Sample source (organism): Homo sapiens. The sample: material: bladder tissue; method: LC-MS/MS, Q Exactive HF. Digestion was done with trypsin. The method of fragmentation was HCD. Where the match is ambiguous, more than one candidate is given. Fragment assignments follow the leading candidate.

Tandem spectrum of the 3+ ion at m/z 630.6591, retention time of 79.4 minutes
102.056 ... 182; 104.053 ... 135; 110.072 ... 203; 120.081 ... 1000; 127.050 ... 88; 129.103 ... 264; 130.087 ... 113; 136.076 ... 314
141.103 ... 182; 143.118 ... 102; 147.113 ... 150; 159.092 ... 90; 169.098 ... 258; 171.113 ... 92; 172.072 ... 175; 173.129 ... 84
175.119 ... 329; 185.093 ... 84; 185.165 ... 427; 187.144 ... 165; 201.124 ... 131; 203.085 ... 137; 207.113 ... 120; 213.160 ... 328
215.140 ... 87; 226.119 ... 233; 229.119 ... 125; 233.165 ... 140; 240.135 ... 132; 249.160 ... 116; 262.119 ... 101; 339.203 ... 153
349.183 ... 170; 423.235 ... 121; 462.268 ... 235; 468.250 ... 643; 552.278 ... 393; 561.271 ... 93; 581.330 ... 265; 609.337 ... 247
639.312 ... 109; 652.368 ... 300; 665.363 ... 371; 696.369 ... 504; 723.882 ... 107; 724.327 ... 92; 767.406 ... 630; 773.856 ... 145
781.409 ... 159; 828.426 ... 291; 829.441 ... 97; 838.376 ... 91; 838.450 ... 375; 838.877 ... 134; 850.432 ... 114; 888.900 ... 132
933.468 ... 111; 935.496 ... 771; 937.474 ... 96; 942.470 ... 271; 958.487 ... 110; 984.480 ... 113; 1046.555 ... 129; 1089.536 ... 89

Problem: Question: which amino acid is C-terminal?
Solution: Arginine [R].

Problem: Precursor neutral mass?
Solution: Computed: 1888.955 Da. Method: (m/z − 1.00728) × 3.

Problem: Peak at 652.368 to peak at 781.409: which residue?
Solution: The separation is 129.041, consistent with glutamate (E) at residue mass 129.043.

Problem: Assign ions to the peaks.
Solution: 175.12 = y(1)+; 349.18 = y(3)+; 462.27 = y(4)+; 609.34 = y(5)+; 696.37 = y(6)+; 767.41 = y(7)+; 838.45 = y(8)+; 935.50 = y(9)+; 226.12 = b(2)+; 339.20 = b(3)+; 468.25 = b(4)+; 581.33 = b(5)+; 652.37 = b(6)+; 781.41 = b(7)+; 850.43 = b(8)-H2O+; 141.10 = internal PA-CO; 169.10 = internal PA; 173.13 = internal LS-CO; 185.09 = internal SP; 201.12 = internal LS; 240.14 = internal PAA; 102.06 = immonium E; 120.08 = immonium F

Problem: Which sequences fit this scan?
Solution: PQLELAESSPAASFLSSR, probability 99%

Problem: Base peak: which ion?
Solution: That peak, m/z 120.081, is immonium F: the immonium ion of phenylalanine.

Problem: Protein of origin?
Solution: 2-(3-amino-3-carboxypropyl)histidine synthase subunit 2 (DPH2, Q9BQC3), residues 438 to 455.